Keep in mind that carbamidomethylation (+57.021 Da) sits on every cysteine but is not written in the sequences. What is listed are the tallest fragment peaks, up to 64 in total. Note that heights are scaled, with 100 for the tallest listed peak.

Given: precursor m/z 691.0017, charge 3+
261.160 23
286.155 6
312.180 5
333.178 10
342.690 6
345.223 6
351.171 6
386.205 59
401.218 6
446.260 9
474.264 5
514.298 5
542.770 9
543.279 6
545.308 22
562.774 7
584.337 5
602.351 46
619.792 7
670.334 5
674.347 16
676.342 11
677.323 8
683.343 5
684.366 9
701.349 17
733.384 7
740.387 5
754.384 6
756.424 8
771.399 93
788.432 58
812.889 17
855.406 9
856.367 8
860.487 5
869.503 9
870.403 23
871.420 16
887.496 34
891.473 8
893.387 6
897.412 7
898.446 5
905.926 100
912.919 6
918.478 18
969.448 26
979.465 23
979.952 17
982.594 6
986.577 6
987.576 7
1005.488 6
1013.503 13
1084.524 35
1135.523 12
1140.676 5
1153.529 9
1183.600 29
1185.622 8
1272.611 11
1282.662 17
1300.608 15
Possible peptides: no reliable match
Precursor neutral mass: 2069.983 Da

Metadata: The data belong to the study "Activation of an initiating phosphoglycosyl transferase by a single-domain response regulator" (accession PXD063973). The material is from Myxococcus xanthus DK 1622. Recorded for this sample: strain: DK1622 background; material: cells. Protease used: trypsin. Spectra were recorded on Orbitrap Exploris 480 using HCD fragmentation.